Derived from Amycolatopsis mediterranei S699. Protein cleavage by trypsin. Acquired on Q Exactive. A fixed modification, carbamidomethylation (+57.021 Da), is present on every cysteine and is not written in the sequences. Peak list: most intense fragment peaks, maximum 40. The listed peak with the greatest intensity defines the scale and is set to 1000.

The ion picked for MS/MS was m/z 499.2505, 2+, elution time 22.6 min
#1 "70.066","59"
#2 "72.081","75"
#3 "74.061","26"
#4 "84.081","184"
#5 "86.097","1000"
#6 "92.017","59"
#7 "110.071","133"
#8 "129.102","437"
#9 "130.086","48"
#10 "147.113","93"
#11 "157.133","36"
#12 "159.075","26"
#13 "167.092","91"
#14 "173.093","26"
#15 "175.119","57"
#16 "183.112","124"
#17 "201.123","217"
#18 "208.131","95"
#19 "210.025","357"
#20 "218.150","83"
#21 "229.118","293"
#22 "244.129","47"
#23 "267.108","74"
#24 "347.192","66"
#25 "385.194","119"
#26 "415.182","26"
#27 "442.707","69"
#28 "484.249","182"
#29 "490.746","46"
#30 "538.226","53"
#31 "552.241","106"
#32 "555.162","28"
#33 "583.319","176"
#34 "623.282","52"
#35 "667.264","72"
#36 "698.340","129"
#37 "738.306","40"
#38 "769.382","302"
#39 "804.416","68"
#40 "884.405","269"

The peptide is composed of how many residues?
The peptide is 9 residues long.

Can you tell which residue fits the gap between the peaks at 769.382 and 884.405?
For a gap of 115.023, the match is aspartate (D), with residue mass 115.027.

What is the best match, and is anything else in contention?
1. LDADVHEAK: 99%

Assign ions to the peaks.
- V immonium, 72.08
- K-NH3 immonium, 84.08
- L/I immonium, 86.10
- H immonium, 110.07
- y1-H2O, 129.10
- y1-NH3, 130.09
- y1, 147.11
- a2, 201.12
- y2, 218.15
- b2, 229.12
- HE internal, 267.11
- y3, 347.19
- y7++, 385.19
- b4, 415.18
- y8++, 442.71
- y4, 484.25
- y5, 583.32
- y6, 698.34
- y7, 769.38
- y8, 884.41

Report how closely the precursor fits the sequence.
Error in ppm: -1.2 (calculated m/z 499.2511).